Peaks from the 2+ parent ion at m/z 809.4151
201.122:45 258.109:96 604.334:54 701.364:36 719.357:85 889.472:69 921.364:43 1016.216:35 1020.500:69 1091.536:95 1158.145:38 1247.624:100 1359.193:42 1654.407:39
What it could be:
  AADIGVAMGIN[+0.9840]GTEVAK [highly likely, 90%]
Mods: deamidation on N11; Precursor mass error: +4.7 ppm; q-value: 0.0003
Marked peaks: 201.122 [y2-17]; 258.109 [b3]; 604.334 [y6]; 719.357 [y7]; 889.472 [y9]; 1020.500 [y10]; 1091.536 [y11]; 1247.624 [y13]

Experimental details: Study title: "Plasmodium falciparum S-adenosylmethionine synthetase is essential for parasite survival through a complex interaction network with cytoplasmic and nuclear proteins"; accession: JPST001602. Sample conditions: organism: Plasmodium falciparum; strain: NF54; extract: streptavidin pull-down of biotinylated proteins; method: nanoLC-MS/MS Orbitrap Exploris 480 DDA positive mode. Enzymatic digestion was performed using trypsin. Fragmented using HCD.